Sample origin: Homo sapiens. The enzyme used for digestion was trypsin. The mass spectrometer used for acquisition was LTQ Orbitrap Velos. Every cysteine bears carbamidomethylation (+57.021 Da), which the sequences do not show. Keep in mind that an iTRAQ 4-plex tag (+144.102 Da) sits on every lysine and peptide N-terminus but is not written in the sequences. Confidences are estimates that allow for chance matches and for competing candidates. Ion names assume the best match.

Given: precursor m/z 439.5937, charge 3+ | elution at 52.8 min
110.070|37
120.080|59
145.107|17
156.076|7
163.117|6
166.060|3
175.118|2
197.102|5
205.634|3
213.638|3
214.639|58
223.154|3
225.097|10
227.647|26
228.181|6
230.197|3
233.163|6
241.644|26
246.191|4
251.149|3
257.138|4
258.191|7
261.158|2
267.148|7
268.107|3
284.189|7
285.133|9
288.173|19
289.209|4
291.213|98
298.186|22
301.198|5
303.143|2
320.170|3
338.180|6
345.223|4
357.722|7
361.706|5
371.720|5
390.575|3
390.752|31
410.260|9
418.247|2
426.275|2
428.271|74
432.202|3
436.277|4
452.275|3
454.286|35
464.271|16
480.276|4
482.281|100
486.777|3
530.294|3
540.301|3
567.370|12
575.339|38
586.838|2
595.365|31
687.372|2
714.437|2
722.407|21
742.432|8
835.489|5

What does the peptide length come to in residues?
It has 8 residues.

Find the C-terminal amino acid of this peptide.
Lysine (K)

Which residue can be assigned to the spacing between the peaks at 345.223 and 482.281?
Taking the difference yields 137.058, in agreement with histidine (H), residue mass 137.059.

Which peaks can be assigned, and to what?
* 291.213 = y1
* 428.271 = y2
* 214.639 = y2 2+
* 575.339 = y3
* 288.173 = y3 2+
* 722.407 = y4
* 361.706 = y4 2+
* 835.489 = y5
* 418.247 = y5 2+
* 486.777 = y6 2+
* 530.294 = y7 2+
* 258.191 = b1
* 345.223 = b2
* 482.281 = b3
* 241.644 = b3 2+
* 595.365 = b4
* 298.186 = b4 2+
* 742.432 = b5
* 371.720 = b5 2+
* 410.260 = y2-H2O
* 464.271 = b3-H2O
* 230.197 = a1
* 454.286 = a3
* 567.370 = a4
* 714.437 = a5
* 197.102 = int. SH-CO
* 223.154 = int. HL-CO
* 225.097 = int. SH
* 233.163 = int. LF-CO
* 251.149 = int. HL
* 257.138 = int. FH-CO
* 261.158 = int. LF
* 285.133 = int. FH
* 320.170 = int. SHL-H2O
* 338.180 = int. SHL
* 432.202 = int. FFH
* 110.070 = imm H
* 120.080 = imm F
* 145.107 = cleaved tag

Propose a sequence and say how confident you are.
ISHLFFHK, very strong, 99%

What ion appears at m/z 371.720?
The signal at m/z 371.720 corresponds to b5 2+, namely the first 5 residues (ISHLF), charge 2+.